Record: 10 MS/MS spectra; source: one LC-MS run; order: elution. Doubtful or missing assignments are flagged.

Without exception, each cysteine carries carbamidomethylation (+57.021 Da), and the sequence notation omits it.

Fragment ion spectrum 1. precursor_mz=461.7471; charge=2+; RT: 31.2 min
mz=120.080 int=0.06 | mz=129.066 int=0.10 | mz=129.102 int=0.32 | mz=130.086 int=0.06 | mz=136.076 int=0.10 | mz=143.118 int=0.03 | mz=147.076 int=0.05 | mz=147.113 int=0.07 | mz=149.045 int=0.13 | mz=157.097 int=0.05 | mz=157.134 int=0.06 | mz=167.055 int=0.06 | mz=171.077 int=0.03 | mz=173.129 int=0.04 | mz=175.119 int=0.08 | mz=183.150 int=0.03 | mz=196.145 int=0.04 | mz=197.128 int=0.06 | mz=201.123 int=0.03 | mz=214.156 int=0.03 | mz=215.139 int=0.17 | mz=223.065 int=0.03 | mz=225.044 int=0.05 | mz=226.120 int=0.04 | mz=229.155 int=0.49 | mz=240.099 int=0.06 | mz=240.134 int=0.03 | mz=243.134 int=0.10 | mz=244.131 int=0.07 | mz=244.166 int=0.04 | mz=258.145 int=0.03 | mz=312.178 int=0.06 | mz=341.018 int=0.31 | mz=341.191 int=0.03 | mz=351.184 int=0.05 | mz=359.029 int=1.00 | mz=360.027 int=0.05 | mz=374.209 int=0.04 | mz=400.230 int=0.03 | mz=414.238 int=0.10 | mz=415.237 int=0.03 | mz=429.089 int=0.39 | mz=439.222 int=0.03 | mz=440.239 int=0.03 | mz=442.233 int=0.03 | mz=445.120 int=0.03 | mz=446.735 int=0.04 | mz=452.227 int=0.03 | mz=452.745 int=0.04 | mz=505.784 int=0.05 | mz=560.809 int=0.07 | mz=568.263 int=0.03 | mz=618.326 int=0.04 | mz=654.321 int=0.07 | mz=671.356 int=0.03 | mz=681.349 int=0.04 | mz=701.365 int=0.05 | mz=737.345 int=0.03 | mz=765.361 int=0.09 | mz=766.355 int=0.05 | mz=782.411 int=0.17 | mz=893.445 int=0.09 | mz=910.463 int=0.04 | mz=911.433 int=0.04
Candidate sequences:
#1 QIIEYEK, probability 80%
Annotated peaks: 129.102 -> y1-H2O, 130.086 -> y1-NH3, 136.076 -> Y immonium, 147.113 -> y1, 214.156 -> a2, 258.145 -> y2-H2O, 439.222 -> y3, 452.745 -> prec-H2O(2+), 568.263 -> y4, 681.349 -> y5

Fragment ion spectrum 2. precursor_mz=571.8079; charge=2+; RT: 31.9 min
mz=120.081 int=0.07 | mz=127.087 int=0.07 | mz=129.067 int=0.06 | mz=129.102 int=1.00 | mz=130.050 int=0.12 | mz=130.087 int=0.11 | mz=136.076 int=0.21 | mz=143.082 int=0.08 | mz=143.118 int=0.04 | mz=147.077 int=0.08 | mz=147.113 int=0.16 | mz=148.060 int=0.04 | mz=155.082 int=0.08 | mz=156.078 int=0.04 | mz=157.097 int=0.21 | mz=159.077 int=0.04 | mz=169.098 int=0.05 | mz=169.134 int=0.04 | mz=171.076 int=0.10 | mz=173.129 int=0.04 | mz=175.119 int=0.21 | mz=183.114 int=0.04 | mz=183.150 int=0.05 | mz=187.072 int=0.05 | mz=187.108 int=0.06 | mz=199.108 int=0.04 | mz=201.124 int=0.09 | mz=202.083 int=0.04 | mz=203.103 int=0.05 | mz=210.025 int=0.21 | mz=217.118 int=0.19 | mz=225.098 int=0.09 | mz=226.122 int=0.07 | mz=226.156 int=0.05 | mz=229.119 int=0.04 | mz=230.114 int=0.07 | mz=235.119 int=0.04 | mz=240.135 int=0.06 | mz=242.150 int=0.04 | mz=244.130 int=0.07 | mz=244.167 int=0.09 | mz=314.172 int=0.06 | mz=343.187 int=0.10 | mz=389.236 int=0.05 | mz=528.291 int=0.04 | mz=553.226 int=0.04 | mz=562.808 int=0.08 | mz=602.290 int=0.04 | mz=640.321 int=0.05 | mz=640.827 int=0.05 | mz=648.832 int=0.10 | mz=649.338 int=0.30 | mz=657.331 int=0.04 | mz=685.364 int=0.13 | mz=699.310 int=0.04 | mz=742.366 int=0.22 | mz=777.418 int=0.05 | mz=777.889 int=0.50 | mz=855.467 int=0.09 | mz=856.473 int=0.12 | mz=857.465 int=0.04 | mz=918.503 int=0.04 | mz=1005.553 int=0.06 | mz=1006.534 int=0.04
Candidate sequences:
#1 HSVLESETLK, probability 45%
Annotated peaks: 129.102 -> y1-H2O, 130.087 -> y1-NH3, 147.113 -> y1, 225.098 -> b2, 562.808 -> prec-H2O(2+), 918.503 -> y8, 1005.553 -> y9

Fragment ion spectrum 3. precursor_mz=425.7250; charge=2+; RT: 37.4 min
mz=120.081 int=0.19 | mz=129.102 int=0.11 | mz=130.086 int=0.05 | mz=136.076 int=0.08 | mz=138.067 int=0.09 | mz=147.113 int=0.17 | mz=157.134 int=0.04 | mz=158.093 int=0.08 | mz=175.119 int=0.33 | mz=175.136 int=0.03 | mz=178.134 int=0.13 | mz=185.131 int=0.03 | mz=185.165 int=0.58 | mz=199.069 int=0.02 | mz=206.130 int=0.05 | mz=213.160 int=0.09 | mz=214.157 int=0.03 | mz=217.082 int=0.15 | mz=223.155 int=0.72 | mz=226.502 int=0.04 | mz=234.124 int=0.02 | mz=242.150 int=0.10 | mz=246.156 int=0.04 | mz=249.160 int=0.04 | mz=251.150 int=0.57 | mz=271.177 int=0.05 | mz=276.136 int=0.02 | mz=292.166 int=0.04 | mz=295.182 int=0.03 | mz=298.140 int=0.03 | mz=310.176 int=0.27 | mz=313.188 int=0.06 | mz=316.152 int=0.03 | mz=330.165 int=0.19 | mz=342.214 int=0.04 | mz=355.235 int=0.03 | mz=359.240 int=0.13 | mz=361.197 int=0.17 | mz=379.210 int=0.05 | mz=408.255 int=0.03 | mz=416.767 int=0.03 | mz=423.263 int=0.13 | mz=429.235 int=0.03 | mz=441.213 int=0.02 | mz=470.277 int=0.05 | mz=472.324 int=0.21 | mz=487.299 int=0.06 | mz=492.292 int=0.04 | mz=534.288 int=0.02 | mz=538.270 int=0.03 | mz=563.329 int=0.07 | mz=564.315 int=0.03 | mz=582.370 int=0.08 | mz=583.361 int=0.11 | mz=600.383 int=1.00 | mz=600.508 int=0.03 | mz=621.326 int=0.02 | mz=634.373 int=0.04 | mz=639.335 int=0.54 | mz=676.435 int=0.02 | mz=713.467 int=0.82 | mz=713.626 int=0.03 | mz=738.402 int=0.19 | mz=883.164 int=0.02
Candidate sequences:
#1 ESFQLAR, probability 90%
Formula: C37H59N11O12
Precursor mass error: +1.2 ppm
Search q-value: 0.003
Protein match: Cystathionine beta-synthase (CYS4, A0ABP0D5X4)
Residues: 270-276
Annotated peaks: 120.081 -> F immonium, 158.093 -> y1-NH3, 175.119 -> y1, 199.069 -> b2-H2O, 217.082 -> b2, 246.156 -> y2, 342.214 -> y3-NH3, 359.240 -> y3, 470.277 -> y4-NH3, 487.299 -> y4, 634.373 -> y5

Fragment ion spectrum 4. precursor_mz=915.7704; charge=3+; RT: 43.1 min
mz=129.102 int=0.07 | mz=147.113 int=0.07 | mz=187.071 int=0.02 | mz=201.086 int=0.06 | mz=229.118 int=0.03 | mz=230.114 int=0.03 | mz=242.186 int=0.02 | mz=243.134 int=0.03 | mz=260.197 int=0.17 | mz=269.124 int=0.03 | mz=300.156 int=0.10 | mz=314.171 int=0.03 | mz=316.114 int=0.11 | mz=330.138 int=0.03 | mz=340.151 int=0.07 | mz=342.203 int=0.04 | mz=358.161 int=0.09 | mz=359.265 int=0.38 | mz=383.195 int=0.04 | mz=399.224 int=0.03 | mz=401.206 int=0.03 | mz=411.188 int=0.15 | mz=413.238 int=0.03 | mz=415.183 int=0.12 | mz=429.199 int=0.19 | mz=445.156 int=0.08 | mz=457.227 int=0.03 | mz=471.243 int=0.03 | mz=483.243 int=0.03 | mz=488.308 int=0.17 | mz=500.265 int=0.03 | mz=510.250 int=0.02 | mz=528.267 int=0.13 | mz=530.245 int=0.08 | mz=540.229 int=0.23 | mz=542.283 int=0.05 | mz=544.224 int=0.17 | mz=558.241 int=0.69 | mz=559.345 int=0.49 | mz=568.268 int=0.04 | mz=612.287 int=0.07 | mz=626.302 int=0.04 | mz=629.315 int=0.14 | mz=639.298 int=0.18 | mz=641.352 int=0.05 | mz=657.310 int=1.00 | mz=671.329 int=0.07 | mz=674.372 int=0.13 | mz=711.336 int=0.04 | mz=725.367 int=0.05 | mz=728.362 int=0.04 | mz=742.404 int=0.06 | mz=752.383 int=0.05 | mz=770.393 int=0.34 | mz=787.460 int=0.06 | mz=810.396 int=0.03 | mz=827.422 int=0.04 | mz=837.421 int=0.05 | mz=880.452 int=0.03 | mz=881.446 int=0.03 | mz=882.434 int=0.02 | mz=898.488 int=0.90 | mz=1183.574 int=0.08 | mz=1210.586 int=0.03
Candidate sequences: no confident match

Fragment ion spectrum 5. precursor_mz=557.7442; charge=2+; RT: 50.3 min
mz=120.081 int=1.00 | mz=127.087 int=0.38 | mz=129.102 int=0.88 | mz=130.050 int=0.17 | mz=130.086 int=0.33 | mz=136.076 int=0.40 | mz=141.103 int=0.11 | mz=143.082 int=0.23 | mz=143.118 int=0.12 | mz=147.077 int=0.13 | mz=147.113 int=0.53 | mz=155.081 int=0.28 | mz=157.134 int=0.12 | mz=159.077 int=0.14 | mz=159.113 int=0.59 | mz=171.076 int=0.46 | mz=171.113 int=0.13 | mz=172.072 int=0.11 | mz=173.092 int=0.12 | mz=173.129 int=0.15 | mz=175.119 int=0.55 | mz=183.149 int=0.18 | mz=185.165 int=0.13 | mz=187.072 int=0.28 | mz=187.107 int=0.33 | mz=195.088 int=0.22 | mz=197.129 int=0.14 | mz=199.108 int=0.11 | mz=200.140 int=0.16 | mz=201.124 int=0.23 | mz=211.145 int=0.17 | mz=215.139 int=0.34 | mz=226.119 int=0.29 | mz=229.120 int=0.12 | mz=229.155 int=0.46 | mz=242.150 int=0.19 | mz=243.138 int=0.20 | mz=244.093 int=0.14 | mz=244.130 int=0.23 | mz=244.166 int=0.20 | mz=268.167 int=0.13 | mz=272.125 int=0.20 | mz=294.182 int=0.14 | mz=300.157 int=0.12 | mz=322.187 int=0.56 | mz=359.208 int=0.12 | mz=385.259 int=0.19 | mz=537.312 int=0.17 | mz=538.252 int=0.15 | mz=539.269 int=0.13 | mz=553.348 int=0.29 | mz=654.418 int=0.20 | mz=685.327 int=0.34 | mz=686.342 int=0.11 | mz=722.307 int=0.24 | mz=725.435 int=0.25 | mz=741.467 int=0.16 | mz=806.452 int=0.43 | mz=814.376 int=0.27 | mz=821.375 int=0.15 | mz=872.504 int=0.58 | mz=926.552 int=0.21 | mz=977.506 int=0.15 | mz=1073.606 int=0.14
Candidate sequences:
#1 GGGEEFTDFR, probability 85%
Formula: C48H67N13O18
Precursor mass error: +1.0 ppm
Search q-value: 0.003
Annotated peaks: 120.081 -> F immonium, 172.072 -> b3, 175.119 -> y1, 322.187 -> y2, 538.252 -> y4, 685.327 -> y5, 814.376 -> y6

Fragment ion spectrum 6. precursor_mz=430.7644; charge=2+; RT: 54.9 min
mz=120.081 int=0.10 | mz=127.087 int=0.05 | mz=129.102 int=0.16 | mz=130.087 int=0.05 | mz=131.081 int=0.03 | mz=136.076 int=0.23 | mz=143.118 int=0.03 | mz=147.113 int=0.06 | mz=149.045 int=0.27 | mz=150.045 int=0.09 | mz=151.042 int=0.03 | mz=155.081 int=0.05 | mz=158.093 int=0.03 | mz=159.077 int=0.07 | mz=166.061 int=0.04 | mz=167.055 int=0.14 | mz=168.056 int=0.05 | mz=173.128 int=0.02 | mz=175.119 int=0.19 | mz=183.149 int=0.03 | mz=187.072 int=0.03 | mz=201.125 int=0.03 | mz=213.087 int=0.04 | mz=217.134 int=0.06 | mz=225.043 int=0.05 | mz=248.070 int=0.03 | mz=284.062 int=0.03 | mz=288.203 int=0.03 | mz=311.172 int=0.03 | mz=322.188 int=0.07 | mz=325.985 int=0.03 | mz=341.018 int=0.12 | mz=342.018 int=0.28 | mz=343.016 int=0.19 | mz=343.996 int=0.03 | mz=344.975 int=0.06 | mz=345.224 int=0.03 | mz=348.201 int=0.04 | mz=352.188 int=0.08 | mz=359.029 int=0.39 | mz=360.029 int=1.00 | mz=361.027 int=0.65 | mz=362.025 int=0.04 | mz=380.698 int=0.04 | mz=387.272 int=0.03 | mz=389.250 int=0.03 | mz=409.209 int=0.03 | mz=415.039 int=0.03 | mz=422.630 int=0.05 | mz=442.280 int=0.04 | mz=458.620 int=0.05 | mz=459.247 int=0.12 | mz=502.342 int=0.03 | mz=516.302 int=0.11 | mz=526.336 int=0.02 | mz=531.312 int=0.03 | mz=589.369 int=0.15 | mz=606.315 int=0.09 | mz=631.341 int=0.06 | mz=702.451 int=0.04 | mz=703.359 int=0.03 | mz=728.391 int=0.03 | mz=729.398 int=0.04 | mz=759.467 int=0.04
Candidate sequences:
#1 TGISITLR, probability 90%
Formula: C37H69N11O12
Precursor mass error: +1.8 ppm
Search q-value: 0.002
Annotated peaks: 131.081 -> a2, 158.093 -> y1-NH3, 159.077 -> b2, 175.119 -> y1, 288.203 -> y2, 389.250 -> y3, 589.369 -> y5, 702.451 -> y6, 759.467 -> y7

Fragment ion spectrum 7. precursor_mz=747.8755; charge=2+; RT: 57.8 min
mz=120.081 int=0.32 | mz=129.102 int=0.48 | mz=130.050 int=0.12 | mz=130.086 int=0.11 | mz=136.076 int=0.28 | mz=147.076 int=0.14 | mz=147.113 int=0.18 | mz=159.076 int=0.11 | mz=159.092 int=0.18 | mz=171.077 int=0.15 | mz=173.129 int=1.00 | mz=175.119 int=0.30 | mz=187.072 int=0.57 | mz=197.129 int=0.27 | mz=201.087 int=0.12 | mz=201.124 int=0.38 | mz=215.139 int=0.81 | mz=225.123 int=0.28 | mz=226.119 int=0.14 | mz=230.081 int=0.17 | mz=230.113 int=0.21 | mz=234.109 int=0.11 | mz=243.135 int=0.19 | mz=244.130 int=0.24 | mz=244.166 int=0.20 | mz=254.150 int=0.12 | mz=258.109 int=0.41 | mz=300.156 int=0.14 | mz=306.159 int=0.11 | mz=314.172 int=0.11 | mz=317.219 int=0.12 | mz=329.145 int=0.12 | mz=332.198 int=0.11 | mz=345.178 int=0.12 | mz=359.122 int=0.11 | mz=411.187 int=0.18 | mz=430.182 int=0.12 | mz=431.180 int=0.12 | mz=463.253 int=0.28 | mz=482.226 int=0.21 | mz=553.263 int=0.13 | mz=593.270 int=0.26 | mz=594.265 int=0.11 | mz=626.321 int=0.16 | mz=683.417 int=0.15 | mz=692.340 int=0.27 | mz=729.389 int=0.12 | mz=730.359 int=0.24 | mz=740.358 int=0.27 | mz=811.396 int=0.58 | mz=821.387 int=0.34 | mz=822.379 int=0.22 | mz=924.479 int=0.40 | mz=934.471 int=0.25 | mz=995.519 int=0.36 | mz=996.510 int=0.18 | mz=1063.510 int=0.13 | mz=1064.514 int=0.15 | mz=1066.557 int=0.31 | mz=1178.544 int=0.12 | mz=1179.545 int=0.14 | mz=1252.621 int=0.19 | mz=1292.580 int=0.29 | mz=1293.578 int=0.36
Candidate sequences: unassigned

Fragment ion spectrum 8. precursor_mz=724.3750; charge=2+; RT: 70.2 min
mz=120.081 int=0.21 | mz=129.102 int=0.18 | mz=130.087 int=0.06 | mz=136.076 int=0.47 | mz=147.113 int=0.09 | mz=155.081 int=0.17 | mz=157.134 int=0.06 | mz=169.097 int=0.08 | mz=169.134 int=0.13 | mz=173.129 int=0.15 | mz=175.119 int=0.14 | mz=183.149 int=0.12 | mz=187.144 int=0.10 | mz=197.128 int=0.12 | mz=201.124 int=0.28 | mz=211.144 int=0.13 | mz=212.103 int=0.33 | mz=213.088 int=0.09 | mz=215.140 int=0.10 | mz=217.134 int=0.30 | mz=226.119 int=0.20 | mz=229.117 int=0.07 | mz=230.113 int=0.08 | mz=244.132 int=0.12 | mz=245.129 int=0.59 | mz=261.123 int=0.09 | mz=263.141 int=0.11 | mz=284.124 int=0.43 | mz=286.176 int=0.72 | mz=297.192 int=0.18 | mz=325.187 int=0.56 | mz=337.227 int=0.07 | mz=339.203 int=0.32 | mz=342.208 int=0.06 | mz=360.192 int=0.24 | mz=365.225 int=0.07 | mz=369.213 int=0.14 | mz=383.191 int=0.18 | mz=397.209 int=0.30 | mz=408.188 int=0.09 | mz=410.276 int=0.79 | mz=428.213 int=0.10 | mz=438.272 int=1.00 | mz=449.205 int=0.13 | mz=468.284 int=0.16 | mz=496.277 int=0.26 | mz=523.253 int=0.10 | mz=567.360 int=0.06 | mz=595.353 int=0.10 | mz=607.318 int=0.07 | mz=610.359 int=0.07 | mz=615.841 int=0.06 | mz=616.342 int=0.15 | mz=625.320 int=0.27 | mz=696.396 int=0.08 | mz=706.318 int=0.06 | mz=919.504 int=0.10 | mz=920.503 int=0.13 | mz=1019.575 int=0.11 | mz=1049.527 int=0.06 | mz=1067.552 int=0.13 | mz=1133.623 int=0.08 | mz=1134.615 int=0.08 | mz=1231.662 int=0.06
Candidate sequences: unidentified

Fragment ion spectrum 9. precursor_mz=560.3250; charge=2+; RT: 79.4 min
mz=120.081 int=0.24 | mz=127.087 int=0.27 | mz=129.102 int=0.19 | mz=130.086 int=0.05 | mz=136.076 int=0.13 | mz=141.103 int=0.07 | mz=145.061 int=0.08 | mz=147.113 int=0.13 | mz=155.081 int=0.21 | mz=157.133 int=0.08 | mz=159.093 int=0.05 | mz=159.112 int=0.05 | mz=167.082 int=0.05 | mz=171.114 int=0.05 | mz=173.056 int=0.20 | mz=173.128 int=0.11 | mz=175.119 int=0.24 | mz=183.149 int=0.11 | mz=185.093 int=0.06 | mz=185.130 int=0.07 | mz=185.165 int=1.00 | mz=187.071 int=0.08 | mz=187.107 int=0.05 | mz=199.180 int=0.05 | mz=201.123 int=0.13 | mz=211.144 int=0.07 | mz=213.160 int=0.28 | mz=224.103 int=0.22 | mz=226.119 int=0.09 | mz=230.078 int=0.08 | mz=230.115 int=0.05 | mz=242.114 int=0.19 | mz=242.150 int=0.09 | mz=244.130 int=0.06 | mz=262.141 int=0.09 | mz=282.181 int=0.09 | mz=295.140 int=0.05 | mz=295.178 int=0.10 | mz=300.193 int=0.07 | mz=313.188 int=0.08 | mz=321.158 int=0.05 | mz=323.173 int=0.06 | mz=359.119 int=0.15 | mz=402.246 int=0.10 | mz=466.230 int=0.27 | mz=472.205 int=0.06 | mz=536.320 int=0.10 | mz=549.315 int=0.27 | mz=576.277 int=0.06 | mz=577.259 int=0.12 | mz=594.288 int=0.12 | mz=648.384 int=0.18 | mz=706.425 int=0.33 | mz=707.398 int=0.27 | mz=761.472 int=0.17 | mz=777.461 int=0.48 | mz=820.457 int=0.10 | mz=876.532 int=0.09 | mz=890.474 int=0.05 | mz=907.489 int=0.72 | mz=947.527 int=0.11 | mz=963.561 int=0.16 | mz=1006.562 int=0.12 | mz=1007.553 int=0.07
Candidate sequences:
#1 IVSLLQGFDK, probability 98%
Formula: C52H86N12O15
Precursor mass error: +1.7 ppm
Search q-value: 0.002
Protein match: Acyl carrier protein (ACP2, A0ABP0E298)
Residues: 70-79
Annotated peaks: 120.081 -> F immonium, 129.102 -> y1-H2O, 130.086 -> y1-NH3, 147.113 -> y1, 185.165 -> a2, 213.160 -> b2, 244.130 -> y2-H2O, 262.141 -> y2, 282.181 -> b3-H2O, 300.193 -> b3, 466.230 -> y4, 576.277 -> y5-H2O, 577.259 -> y5-NH3, 594.288 -> y5, 820.457 -> y7, 907.489 -> y8, 1006.562 -> y9

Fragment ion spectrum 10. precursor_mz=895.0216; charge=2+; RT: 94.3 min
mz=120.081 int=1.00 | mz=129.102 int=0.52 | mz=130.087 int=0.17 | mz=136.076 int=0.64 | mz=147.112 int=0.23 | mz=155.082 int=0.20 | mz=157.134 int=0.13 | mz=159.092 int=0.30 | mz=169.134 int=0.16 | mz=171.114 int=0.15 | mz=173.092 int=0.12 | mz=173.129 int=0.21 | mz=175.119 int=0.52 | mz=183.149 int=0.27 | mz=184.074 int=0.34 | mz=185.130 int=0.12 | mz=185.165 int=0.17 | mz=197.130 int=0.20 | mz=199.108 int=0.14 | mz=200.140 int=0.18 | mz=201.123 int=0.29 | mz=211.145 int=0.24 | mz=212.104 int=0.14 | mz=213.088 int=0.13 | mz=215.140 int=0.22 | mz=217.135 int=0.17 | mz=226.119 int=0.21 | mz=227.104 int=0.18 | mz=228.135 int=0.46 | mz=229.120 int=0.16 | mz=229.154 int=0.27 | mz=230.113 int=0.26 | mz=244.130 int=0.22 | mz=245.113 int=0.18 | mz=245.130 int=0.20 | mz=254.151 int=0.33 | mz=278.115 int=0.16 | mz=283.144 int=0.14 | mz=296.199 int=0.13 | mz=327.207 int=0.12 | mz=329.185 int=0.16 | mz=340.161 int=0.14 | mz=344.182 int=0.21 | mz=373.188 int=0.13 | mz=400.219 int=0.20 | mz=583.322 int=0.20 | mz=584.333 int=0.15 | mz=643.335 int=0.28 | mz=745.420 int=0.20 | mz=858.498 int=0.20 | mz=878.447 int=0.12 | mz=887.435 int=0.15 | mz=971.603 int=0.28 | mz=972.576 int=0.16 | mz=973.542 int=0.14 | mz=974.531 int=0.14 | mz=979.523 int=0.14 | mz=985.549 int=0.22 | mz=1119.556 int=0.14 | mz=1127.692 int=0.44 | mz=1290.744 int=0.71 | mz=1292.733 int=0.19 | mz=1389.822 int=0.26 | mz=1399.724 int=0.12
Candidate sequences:
#1 ATVQVYGVLLNTLLER, probability 90%
Formula: C81H137N21O24
Precursor mass error: +7.9 ppm
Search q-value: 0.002
Annotated peaks: 136.076 -> Y immonium, 155.082 -> b2-H2O, 173.092 -> b2, 175.119 -> y1, 254.151 -> b3-H2O, 329.185 -> internal TVQ, 400.219 -> b4, 745.420 -> y6, 858.498 -> y7, 971.603 -> y8, 1127.692 -> y10, 1290.744 -> y11, 1389.822 -> y12

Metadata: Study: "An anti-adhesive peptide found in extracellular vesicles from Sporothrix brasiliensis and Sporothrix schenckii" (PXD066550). In terms of species, the sample is from Sporothrix sp. Extracellular vesicles were isolated from two sporotrichosis agents, Sporothrix brasiliensis and Sporothrix schenckii, grown on solid medium, and their protein cargo was characterised by label-free proteomics to find shared and species-specific components. Three biological replicates per species were run, mostly in technical duplicate. Protein cleavage by trypsin. Tandem mass spectra were obtained on Orbitrap Exploris 480 by means of HCD fragmentation.